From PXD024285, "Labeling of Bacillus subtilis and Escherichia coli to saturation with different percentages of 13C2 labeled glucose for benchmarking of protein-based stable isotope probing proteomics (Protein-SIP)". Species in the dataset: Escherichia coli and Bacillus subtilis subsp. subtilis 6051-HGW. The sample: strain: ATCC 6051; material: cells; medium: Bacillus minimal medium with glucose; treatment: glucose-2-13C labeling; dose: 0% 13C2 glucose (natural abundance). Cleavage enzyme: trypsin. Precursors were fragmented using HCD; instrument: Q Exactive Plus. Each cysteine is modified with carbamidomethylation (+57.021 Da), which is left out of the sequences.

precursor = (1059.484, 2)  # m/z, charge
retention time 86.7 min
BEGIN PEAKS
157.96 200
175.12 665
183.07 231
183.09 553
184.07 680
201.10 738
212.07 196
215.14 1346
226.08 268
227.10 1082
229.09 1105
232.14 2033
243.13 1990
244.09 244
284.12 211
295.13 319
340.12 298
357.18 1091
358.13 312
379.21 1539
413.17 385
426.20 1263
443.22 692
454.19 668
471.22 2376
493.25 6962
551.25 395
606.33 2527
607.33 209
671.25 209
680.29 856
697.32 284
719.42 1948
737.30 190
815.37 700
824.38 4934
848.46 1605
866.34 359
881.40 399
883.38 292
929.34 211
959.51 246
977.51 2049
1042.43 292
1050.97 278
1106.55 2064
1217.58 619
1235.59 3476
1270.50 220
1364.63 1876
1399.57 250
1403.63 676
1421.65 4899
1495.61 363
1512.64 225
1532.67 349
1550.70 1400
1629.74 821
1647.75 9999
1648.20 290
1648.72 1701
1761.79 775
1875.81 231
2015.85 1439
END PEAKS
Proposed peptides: {"IENNPEGEEEEELINFGR": "very strong, 99%"}
Modifications: none; Molecular formula: C89H136N24O36; Theoretical neutral mass: 2116.9549 Da; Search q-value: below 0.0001; Protein match: Probable flavodoxin 2 (ykuP, O34589); Position in protein: 124-141; Protein's organism: Bacillus subtilis
Fragment assignments: 175.12 is y1; 201.10 is int NN-CO; 215.14 is a2; 226.08 is int EN-H2O; 227.10 is int PE; 229.09 is int NN; 232.14 is y2; 243.13 is b2; 244.09 is int EN; 284.12 is int PEG; 340.12 is int ENN-H2O; 357.18 is b3; 358.13 is int ENN; 379.21 is y3; 413.17 is int PEGE; 443.22 is a4; 454.19 is b4-NH3; 471.22 is b4; 493.25 is y4; 551.25 is b5-NH3; 606.33 is y5; 671.25 is int PEGEEE; 680.29 is b6-NH3; 697.32 is b6; 719.42 is y6; 737.30 is b7-NH3; 815.37 is y14-H2O²⁺; 824.38 is y14²⁺; 848.46 is y7; 866.34 is b8-NH3; 881.40 is y15²⁺; 883.38 is b8; 977.51 is y8; 1050.97 is prec-NH3²⁺; 1106.55 is y9; 1217.58 is y10-H2O; 1235.59 is y10; 1270.50 is b11; 1364.63 is y11; 1403.63 is y12-H2O; 1421.65 is y12; 1495.61 is b13-NH3; 1512.64 is b13; 1532.67 is y13-H2O; 1550.70 is y13; 1629.74 is y14-H2O; 1647.75 is y14; 1761.79 is y15